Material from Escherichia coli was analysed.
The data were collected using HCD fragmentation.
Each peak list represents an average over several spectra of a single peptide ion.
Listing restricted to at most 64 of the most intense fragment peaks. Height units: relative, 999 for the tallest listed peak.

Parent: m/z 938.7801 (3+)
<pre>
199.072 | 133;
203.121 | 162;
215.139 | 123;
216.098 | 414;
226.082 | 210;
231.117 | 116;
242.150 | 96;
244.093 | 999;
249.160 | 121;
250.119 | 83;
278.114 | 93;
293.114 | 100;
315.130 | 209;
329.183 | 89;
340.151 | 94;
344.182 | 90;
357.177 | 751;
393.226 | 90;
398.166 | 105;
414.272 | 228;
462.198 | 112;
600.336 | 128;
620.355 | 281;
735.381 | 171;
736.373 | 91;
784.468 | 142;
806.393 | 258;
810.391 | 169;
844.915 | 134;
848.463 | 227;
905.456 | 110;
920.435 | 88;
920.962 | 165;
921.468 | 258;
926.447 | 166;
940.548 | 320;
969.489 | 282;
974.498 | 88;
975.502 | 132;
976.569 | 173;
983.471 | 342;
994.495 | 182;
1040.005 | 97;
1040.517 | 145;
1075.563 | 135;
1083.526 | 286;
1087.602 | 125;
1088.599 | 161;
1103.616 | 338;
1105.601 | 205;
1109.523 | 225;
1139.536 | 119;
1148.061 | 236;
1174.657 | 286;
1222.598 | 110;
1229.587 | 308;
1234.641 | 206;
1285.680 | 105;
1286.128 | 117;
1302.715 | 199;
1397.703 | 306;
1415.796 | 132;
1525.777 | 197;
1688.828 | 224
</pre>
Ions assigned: 216.098 [a(2)], 226.082 [b(2)-H2O], 244.093 [b(2)], 250.119 [internal-NY-CO], 278.114 [internal-NY], 293.114 [internal-YE], 329.183 [a(3)], 340.151 [b(3)-NH3], 357.177 [b(3)], 393.226 [y(3)], 620.355 [y(5)], 735.381 [y(6)], 736.373 [y(6) iso1], 844.915 [y(13) 2+], 848.463 [y(7)], 926.447 [y(14) 2+], 976.569 [y(8)], 983.471 [y(15) 2+], 1040.005 [y(16) 2+], 1040.517 [y(16) 2+ iso1], 1083.526 [y(17) 2+], 1087.602 [y(9)-H2O], 1088.599 [y(9)-H2O iso1], 1105.601 [y(9)], 1139.536 [y(18)-NH3 2+], 1148.061 [y(18) 2+], 1229.587 [y(19) 2+], 1234.641 [y(10)], 1286.128 [y(20) 2+], 1397.703 [y(11)], 1525.777 [y(12)], 1688.828 [y(13)]
Top hit: NELYESINYYQYEEKLDNLFAR - firm, 99%
Molecular formula: C128H184N30O42
Monoisotopic mass: 2813.3184 Da
Intensity explained: 58%
Protein: 2-methylisocitrate lyase (prpB, P77541)
Residues: 271-292
Taxon: Escherichia coli
Order not shown by the fragments: N1-E2, N18-L19, F20-R22